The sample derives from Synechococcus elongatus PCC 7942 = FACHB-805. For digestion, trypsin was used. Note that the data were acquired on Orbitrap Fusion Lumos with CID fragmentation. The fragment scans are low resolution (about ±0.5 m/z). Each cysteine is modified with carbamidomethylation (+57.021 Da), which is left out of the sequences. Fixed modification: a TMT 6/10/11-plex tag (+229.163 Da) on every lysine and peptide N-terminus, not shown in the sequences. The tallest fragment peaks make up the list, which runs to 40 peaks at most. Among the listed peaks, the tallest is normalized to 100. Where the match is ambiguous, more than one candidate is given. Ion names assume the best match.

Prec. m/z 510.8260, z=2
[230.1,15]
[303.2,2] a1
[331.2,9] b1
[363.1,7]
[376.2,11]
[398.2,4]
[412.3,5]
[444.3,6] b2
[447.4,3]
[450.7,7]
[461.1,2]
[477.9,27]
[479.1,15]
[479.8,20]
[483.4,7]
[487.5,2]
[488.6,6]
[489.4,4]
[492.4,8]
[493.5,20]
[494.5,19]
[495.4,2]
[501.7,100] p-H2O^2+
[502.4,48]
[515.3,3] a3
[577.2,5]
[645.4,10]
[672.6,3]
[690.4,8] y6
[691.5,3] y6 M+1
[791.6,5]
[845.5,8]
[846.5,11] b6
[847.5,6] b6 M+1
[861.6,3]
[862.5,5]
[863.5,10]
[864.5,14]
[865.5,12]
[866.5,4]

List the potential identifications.
TLVGFVR, probability 0.85

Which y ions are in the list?
y6.

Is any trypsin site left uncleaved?
Missed sites: 0.